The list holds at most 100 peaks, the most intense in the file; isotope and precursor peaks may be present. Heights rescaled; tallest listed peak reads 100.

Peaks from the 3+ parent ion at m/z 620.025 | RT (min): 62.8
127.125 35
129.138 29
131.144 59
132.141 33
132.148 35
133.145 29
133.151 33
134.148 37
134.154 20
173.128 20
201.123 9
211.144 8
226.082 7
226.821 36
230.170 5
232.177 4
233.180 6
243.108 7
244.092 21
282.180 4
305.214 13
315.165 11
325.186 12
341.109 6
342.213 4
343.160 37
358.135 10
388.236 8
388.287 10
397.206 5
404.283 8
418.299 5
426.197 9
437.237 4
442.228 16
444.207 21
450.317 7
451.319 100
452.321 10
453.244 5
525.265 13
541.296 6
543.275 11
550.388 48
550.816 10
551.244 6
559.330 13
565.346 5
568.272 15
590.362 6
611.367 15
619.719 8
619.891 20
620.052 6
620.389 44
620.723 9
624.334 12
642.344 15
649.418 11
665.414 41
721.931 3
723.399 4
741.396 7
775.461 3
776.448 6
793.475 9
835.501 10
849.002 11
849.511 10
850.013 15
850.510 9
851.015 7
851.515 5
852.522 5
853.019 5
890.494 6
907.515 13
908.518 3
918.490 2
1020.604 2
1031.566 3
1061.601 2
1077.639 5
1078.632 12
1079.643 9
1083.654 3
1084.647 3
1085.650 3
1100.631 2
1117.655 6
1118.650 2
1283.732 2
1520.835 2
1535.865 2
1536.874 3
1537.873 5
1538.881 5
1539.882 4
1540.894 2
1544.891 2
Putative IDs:
  TVNEVVVPINQDVK[TMTpro], probability 99%
Modified residues: a TMTpro tag on K14
Elemental formula: C76[13C]7H141N19[15N]2O26
Calculated mass: 1857.0532 Da
Share of listed intensity explained: 69%
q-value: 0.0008
Protein match: Cytochrome c oxidase subunit 2 (ctaC, Q6MR15)
Position in protein: 126-139
Species: Bdellovibrio bacteriovorus
Precursor neutral mass: 1857.053 Da
Order taken from the database: T1-V2
Ions assigned: 451.32 (y1) | 550.39 (y2) | 665.41 (y3) | 793.48 (y4) | 907.52 (y5) | 1020.60 (y6) | 1117.66 (y7) | 559.33 (y7 2+) | 201.12 (b2) | 315.17 (b3) | 444.21 (b4) | 543.28 (b5) | 642.34 (b6) | 775.46 (y4-H2O) | 776.45 (y4-NH3) | 388.24 (y4-H2O 2+) | 890.49 (y5-NH3) | 1100.63 (y7-NH3) | 550.82 (y7-NH3 2+) | 426.20 (b4-H2O) | 525.27 (b5-H2O) | 624.33 (b6-H2O) | 723.40 (b7-H2O) | 173.13 (a2) | 211.14 (int(PI)) | 226.08 (int(NE-H2O)) | 243.11 (int(NQ)) | 244.09 (int(NE)) | 325.19 (int(PIN)) | 343.16 (int(VNE)) | 358.14 (int(NQD)) | 442.23 (int(VNEV)) | 453.24 (int(PINQ)) | 568.27 (int(PINQD)) | 305.21 (tag ion) | 127.13 (reporter ion) | 129.14 (reporter ion) | 131.14 (reporter ion) | 132.14 (reporter ion) | 132.15 (reporter ion) | 133.15 (reporter ion) | 133.15 (reporter ion) | 134.15 (reporter ion) | 134.15 (reporter ion) | 452.32 (y1 isotope) | 908.52 (y5 isotope) | 1118.65 (y7 isotope)

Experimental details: Digestion: trypsin. Acquisition was done on Orbitrap Fusion Lumos.